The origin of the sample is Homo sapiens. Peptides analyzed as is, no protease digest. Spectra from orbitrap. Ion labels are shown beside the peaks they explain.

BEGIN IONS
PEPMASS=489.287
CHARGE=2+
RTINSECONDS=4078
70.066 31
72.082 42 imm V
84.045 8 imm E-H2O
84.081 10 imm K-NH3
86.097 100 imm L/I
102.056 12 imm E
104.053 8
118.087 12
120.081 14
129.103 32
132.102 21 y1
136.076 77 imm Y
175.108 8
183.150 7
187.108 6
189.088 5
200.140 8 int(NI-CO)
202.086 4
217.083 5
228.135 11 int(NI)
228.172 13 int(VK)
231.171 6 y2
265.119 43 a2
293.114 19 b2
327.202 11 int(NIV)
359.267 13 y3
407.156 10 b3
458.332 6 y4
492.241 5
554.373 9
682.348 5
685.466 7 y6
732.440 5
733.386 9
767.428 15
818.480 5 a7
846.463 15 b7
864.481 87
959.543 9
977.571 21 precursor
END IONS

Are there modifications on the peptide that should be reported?
Negative.

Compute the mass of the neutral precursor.
976.559 Da [(m/z − 1.00728) × 2].

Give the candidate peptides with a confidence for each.
YENIVKVI
Conf.: 0.99

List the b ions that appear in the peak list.
b2, b3 and b7.

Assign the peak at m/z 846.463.
The identity of the m/z 846.463 peak is b7: the first 7 residues (YENIVKV), charge 1+.

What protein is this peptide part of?
Dedicator of cytokinesis protein 1 (DOCK1, Q14185), residues 1325 to 1332.